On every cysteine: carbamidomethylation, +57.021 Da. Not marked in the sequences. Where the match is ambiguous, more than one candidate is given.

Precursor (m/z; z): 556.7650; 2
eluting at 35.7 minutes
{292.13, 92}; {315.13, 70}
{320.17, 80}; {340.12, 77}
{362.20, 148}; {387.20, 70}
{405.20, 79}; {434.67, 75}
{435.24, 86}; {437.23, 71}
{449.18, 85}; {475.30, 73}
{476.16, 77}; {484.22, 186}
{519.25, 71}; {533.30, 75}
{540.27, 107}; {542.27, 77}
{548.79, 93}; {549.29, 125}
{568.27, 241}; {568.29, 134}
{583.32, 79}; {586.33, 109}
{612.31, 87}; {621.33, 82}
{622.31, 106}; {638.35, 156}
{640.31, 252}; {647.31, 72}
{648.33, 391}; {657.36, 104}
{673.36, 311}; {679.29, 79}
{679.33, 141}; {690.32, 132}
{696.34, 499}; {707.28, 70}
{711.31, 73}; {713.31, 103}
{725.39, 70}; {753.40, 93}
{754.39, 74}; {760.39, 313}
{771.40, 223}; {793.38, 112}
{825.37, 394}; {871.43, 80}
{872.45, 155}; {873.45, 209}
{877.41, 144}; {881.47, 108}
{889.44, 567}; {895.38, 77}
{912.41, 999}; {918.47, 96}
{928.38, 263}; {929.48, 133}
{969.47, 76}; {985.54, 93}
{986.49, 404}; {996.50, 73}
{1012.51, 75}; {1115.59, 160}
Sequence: SLSEQYTER (confidence 99%)
Modifications: none | Formula: C46H73N13O19 | Theoretical neutral mass: 1111.5146 Da | Mass error: +0.8 ppm | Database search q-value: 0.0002 | Source protein: 26S proteasome regulatory subunit rpn11 (rpn11, P41878) | Organism: Schizosaccharomyces pombe | Measured neutral mass: 1111.515 Da | Order not shown by the fragments: S1-L2, T7-R9
Peaks accounted for:
| m/z | ion |
|---|---|
| 387.20 | y3-H2O |
| 405.20 | y3 |
| 568.27 | y4 |
| 679.29 | y5-NH3 |
| 690.32 | b6-H2O |
| 696.34 | y5 |
| 825.37 | y6 |
| 895.38 | y7-NH3 |
| 912.41 | y7 |

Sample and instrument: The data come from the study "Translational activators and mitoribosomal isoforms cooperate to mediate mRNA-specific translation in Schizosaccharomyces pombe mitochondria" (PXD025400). Source organism: Schizosaccharomyces pombe 927. The sample: material: mitochondria; extract: anti-cMyc immunoprecipitate. The proteins were cleaved with trypsin. Note that the instrument was timsTOF Pro.